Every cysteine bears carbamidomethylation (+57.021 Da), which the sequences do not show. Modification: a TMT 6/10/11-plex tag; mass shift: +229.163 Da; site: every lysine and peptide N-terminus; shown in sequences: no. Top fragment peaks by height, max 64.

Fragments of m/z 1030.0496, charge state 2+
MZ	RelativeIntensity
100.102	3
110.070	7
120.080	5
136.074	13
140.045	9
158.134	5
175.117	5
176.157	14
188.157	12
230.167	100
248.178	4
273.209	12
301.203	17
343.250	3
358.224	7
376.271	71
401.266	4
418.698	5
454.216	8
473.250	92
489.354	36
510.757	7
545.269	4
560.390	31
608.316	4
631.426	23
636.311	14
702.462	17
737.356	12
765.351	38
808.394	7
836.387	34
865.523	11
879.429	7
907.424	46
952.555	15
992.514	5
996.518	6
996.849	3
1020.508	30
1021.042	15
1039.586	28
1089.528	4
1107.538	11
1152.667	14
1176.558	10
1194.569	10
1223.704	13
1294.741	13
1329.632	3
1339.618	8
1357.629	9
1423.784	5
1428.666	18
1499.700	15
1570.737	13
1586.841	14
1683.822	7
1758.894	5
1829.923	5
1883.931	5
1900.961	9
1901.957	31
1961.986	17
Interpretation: AGDYEAALSSYAAALK
Est. probability: 0.99
Modified residues: only the fixed ones | Formula: C87[13C]8H149N19[15N]2O29 | Theoretical neutral mass: 2058.1039 Da | Precursor error: -9.4 ppm | Share of listed intensity explained: 84% | Species: Nematostella vectensis | Order taken from the database: none
Identified fragments:
  136.074 imm(Y)
  230.167 intact tag
  273.209 a(1)
  301.203 b(1)
  358.224 b(2)
  376.271 y(1)
  473.250 b(3)
  489.354 y(2)
  560.390 y(3)
  608.316 a(4)
  631.426 y(4)
  636.311 b(4)
  702.462 y(5)
  737.356 a(5)
  765.351 b(5)
  808.394 a(6)
  836.387 b(6)
  865.523 y(6)
  879.429 a(7)
  907.424 b(7)
  952.555 y(7)
  992.514 a(8)
  1020.508 b(8)
  1021.042 prec-H2O^2
  1039.586 y(8)
  1089.528 b(9)-H2O
  1107.538 b(9)
  1152.667 y(9)
  1176.558 b(10)-H2O
  1194.569 b(10)
  1223.704 y(10)
  1294.741 y(11)
  1329.632 a(11)
  1339.618 b(11)-H2O
  1357.629 b(11)
  1423.784 y(12)
  1428.666 b(12)
  1499.700 b(13)
  1570.737 b(14)
  1586.841 y(13)
  1683.822 b(15)
  1758.894 y(15)

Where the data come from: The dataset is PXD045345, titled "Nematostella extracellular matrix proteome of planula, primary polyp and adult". The sample comes from Nematostella vectensis. Recorded for this sample: material: decellularized mesoglea (extracellular matrix). The digest was prepared with trypsin. The mass spectrometer was Q Exactive.